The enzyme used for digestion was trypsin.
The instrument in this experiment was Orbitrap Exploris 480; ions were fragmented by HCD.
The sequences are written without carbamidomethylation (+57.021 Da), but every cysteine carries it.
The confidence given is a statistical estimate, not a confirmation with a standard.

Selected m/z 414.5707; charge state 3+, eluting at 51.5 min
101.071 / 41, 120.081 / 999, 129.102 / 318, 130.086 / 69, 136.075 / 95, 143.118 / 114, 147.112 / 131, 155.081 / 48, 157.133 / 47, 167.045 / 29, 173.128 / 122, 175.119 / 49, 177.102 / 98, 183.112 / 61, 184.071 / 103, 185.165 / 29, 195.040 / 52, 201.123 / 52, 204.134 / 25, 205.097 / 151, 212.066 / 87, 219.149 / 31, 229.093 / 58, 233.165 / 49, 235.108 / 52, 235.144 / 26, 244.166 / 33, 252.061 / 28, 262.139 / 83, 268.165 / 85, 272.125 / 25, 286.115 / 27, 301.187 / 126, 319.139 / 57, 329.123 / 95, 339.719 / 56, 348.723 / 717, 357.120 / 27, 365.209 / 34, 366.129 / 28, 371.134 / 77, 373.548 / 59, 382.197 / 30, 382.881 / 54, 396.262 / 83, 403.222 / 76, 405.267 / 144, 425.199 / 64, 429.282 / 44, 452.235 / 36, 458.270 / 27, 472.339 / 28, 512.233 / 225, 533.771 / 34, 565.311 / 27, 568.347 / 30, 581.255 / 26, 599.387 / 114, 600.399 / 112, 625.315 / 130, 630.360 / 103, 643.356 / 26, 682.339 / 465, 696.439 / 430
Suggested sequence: NNGFIPGIKPGK
Estimated confidence: confident
Modified residues: none; Calculated monoisotopic mass: 1240.6928 Da; Error: -2.0 ppm; Matched intensity: 56%; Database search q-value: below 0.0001; Measured neutral mass: 1240.690 Da
Interpreted peaks:
- 120.081: immonium F
- 129.102: y1-H2O
- 130.086: y1-NH3
- 147.112: y1
- 155.081: int PG
- 177.102: int GF-CO
- 204.134: y2
- 205.097: int GF
- 212.066: b2-NH3
- 229.093: b2
- 268.165: int IPG
- 286.115: b3
- 301.187: y3
- 319.139: int NGF
- 348.723: y7^2+
- 396.262: int PGIK
- 405.267: y8^2+
- 429.282: y4
- 599.387: y6
- 696.439: y7